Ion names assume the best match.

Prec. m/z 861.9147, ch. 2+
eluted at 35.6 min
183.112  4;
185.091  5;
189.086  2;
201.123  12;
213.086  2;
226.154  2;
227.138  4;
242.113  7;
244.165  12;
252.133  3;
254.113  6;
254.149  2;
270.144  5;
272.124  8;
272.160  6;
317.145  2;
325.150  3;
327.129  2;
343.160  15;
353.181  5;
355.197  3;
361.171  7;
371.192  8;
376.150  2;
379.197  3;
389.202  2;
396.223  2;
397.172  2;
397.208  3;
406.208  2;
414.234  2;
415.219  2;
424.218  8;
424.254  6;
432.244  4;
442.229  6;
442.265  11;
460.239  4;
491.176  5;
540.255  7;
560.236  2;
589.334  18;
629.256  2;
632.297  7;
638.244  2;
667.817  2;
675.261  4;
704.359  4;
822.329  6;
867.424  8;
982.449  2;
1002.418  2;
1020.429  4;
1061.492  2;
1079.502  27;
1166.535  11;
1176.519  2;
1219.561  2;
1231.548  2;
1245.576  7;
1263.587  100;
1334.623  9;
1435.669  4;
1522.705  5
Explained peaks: 1263.587: y11 | 1079.502: y9 | 589.334: y5 | 244.165: y2 | 201.123: b2 | 1166.535: y10 | 442.265: y4 | 1334.623: y12 | 867.424: y7 | 371.192: b4-H2O | 540.255: y9++ | 1245.576: y11-H2O | 361.171: int TSTA | 632.297: y11++ | 442.229: b5-H2O | 424.254: y4-H2O | 353.181: int APSP | 270.144: b3-H2O | 1522.705: y14 | 491.176: int PDYD | 185.091: int PS | 227.138: y2-NH3 | 675.261: int PSPDYD | 183.112: b2-H2O | 432.244: a5 | 1435.669: y13 | 704.359: y6 | 460.239: b5 | 189.086: int TS | 226.154: y2-H2O | 638.244: int PDYDF | 213.086: int PD | 982.449: y8 | 667.817: y12++ | 376.150: int PDY | 397.172: int PSPD | 560.236: int PSPDY | 389.202: b4 | 1061.492: y9-H2O
Possible sequences:
1. VTSTAPSPDYDFPTPK | 99%
Theoretical neutral mass: 1721.8148 Da; Explained intensity: 77%; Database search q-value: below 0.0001; Source protein: leucine--tRNA ligase (CTHT_0067600, G0SGU5); Position in protein: 738-753; Observed mass: 1721.815 Da

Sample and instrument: The sample analysed here came from Thermochaetoides thermophila. Experimental condition: material: purified mitochondrial complex I. Proteins were subjected to digestion with trypsin. The mass spectrometer used was Orbitrap Fusion Lumos, with HCD as the fragmentation method.